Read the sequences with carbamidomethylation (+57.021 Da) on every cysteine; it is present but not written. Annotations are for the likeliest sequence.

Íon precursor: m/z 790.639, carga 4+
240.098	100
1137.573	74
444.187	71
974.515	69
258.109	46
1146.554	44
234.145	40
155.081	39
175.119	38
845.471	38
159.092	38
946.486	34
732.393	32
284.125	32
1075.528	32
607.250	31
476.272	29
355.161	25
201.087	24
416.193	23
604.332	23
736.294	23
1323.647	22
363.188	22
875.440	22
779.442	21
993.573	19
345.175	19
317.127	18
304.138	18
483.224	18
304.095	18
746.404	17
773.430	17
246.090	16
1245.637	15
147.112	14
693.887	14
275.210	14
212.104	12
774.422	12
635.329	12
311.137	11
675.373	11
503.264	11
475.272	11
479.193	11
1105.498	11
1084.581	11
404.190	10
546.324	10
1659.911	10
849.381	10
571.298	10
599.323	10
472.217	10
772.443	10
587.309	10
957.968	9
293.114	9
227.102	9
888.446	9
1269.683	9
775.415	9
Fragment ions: 147.11 (y1); 155.08 (b2); 275.21 (y2); 284.13 (b3); 355.16 (b4); 483.22 (b5); 546.32 (y5); 675.37 (y6); 746.40 (y7); 875.44 (y8); 946.49 (y9); 957.97 (b19^2); 1075.53 (y10); 1146.55 (y11); 1245.64 (y12)
Match: GPEAQAESAAARAELEYGLVAEAEAEAAEKK, fairly confident, 90%
Modifications: none; Formula: C134H215N37O51; Share of listed intensity explained: 23%; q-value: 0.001; Neutral mass: 3158.527 Da

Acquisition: The sample was sourced from Bos taurus. Sample conditions: material: anterior pituitary; time: 21 weeks of age. The enzyme used for digestion was trypsin. Acquisition: HCD on Q Exactive HF.